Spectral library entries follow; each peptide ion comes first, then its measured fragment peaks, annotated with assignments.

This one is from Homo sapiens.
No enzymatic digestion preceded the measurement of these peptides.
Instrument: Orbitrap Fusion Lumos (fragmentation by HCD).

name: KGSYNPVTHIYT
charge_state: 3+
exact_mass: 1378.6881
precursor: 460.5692
| MZ | int | label |
| --- | --- | --- |
| 110.071 | 0.04 | imm(H) |
| 120.065 | 0.12 | y1 |
| 120.081 | 0.04 |  |
| 123.117 | 0.09 |  |
| 129.102 | 0.11 |  |
| 136.076 | 0.35 | imm(Y) |
| 169.133 | 0.06 |  |
| 178.251 | 0.06 |  |
| 178.260 | 0.44 |  |
| 186.123 | 0.03 | b2 |
| 195.087 | 0.02 |  |
| 204.615 | 0.04 |  |
| 206.102 | 0.04 |  |
| 211.119 | 0.02 | TH-CO internal |
| 216.123 | 0.03 |  |
| 222.087 | 0.02 |  |
| 239.113 | 0.24 | TH internal |
| 246.133 | 1.00 |  |
| 251.150 | 0.04 | HI internal |
| 265.118 | 0.03 | y2-H2O |
| 272.148 | 0.03 |  |
| 273.155 | 0.04 | b3 |
| 275.634 | 0.03 | b5 2+ |
| 283.128 | 0.07 | y2 |
| 328.211 | 0.03 |  |
| 338.182 | 0.04 | VTH internal |
| 342.196 | 0.03 |  |
| 351.183 | 0.02 |  |
| 352.197 | 0.25 | THI internal |
| 356.195 | 0.02 |  |
| 407.241 | 0.02 |  |
| 408.222 | 0.03 | a4 |
| 415.724 | 0.05 | y7 2+ |
| 418.206 | 0.03 | b4-H2O |
| 435.234 | 0.12 | PVTH internal |
| 436.216 | 0.17 | b4 |
| 442.286 | 0.03 |  |
| 443.211 | 0.02 |  |
| 451.265 | 0.05 | VTHI internal |
| 453.245 | 0.05 |  |
| 470.238 | 0.03 |  |
| 478.753 | 0.03 |  |
| 483.742 | 0.05 | b9-H2O 2+ |
| 484.236 | 0.06 | b9-NH3 2+ |
| 488.214 | 0.04 |  |
| 492.748 | 0.09 | b9 2+ |
| 505.240 | 0.08 |  |
| 515.223 | 0.06 |  |
| 515.261 | 0.07 | y4-H2O |
| 520.323 | 0.04 |  |
| 533.234 | 0.33 | b5-NH3 |
| 533.270 | 0.02 | y4 |
| 548.318 | 0.12 | PVTHI internal |
| 550.261 | 0.42 | b5 |
| 587.314 | 0.04 |  |
| 614.324 | 0.02 |  |
| 634.319 | 0.15 | y5 |
| 711.380 | 0.03 | PVTHIY internal |
| 733.389 | 0.04 | y6 |
| 829.418 | 0.04 | b8-H2O |
| 830.441 | 0.07 | y7 |
| 847.430 | 0.08 | b8 |
| 967.467 | 0.02 | b9-NH3 |
| 984.489 | 0.05 | b9 |
How sure: confident

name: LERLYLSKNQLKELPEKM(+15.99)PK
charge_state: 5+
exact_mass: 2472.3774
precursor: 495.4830
| MZ | int | label |
| --- | --- | --- |
| 120.081 | 0.10 |  |
| 129.102 | 0.58 | y1-H2O |
| 136.076 | 0.28 | imm(Y) |
| 178.252 | 0.35 |  |
| 178.262 | 1.00 |  |
| 184.073 | 0.07 |  |
| 211.144 | 0.12 |  |
| 215.139 | 0.23 | a2 |
| 227.102 | 0.09 |  |
| 242.665 | 0.10 |  |
| 244.165 | 0.14 | y2 |
| 286.175 | 0.07 |  |
| 324.197 | 0.48 |  |
| 334.727 | 0.11 |  |
| 373.198 | 0.28 | y6 2+ |
| 380.738 | 0.08 |  |
| 383.229 | 0.26 |  |
| 391.200 | 0.07 | y3 |
| 399.234 | 0.11 | b3 |
| 429.741 | 0.09 | y7 2+ |
| 471.274 | 0.07 |  |
| 482.882 | 0.13 |  |
| 483.084 | 0.13 |  |
| 492.079 | 0.09 | prec-NH3 5+ |
| 492.282 | 0.13 | YLSK internal |
| 492.481 | 0.09 |  |
| 512.320 | 0.16 | b4 |
| 519.297 | 0.12 | y4 |
| 533.024 | 0.07 |  |
| 533.274 | 0.10 |  |
| 533.638 | 0.08 | y13 3+ |
| 534.306 | 0.08 |  |
| 537.280 | 0.77 |  |
| 537.531 | 0.87 |  |
| 539.644 | 0.08 |  |
| 541.312 | 0.07 |  |
| 541.646 | 0.10 |  |
| 558.567 | 0.08 |  |
| 558.818 | 0.10 |  |
| 559.069 | 0.08 |  |
| 562.646 | 0.32 | y14 3+ |
| 565.552 | 0.11 |  |
| 565.802 | 0.10 |  |
| 574.829 | 0.08 |  |
| 575.081 | 0.12 |  |
| 577.006 | 0.08 | b14 3+ |
| 586.326 | 0.11 |  |
| 586.576 | 0.10 |  |
| 586.828 | 0.17 |  |
| 590.830 | 0.50 |  |
| 591.080 | 0.66 |  |
| 600.340 | 0.13 | y15 3+ |
| 647.386 | 0.09 | a5 |
| 648.339 | 0.08 | y5 |
| 675.382 | 0.49 | b5 |
| 681.391 | 0.13 | y6-CH4SO |
| 727.383 | 0.07 | y6-H2O |
| 735.905 | 0.13 | y12 2+ |
| 745.390 | 0.41 | y6 |
| 751.920 | 0.07 |  |
| 788.466 | 0.07 | b6 |
| 799.954 | 0.08 | y13 2+ |
| 808.458 | 0.13 | b13 2+ |
| 843.465 | 0.07 | y14 2+ |
How sure: confident

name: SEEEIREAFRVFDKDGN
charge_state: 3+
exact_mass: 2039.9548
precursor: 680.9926
| MZ | int | label |
| --- | --- | --- |
| 120.081 | 0.08 | imm(F) |
| 126.055 | 0.06 |  |
| 129.102 | 0.25 |  |
| 133.061 | 0.09 | y1 |
| 133.086 | 0.07 |  |
| 136.075 | 0.12 |  |
| 159.091 | 0.03 |  |
| 173.055 | 0.06 | y2-NH3 |
| 178.256 | 0.82 |  |
| 178.270 | 0.07 |  |
| 178.279 | 0.03 |  |
| 189.087 | 0.10 | a2 |
| 190.051 | 0.04 |  |
| 190.082 | 0.05 | y2 |
| 204.086 | 0.04 |  |
| 217.081 | 0.11 | b2 |
| 276.155 | 0.04 |  |
| 433.204 | 0.04 | y4 |
| 514.278 | 0.03 |  |
| 522.939 | 0.03 |  |
| 559.336 | 0.15 |  |
| 576.278 | 0.03 | y10-NH3 2+ |
| 584.790 | 0.05 | y10 2+ |
| 599.305 | 0.08 |  |
| 603.295 | 0.03 |  |
| 608.967 | 0.08 | y15 3+ |
| 609.299 | 0.09 | y15 3+ isotope |
| 611.963 | 0.07 |  |
| 617.969 | 0.12 |  |
| 624.300 | 0.06 | b10 2+ |
| 636.974 | 0.14 |  |
| 642.978 | 0.30 |  |
| 645.328 | 0.03 |  |
| 645.649 | 0.03 |  |
| 651.322 | 0.10 |  |
| 662.344 | 0.04 |  |
| 663.347 | 0.05 |  |
| 669.312 | 0.07 |  |
| 674.987 | 0.22 | prec-H2O 3+ |
| 675.317 | 1.00 | prec-NH3 3+ |
| 719.359 | 0.03 |  |
| 733.374 | 0.03 |  |
| 747.372 | 0.05 | b12 2+ |
| 775.385 | 0.03 | y13-NH3 2+ |
| 783.906 | 0.03 | y13 2+ |
| 784.410 | 0.04 | y13 2+ isotope |
| 788.260 | 0.03 |  |
| 804.886 | 0.23 | b13 2+ |
| 805.905 | 0.05 |  |
| 806.418 | 0.04 |  |
| 813.398 | 0.07 |  |
| 813.899 | 0.08 |  |
| 818.412 | 0.04 |  |
| 839.911 | 0.05 | y14-NH3 2+ |
| 846.920 | 0.03 |  |
| 868.933 | 0.19 | b14 2+ |
| 873.394 | 0.04 | b7 |
| 895.431 | 0.05 |  |
| 904.435 | 0.12 | y15-NH3 2+ |
| 912.957 | 0.05 |  |
| 917.441 | 0.03 | b15-H2O 2+ |
| 926.446 | 0.19 | b15 2+ |
| 954.959 | 0.11 | b16 2+ |
| 963.961 | 0.06 |  |
How sure: confident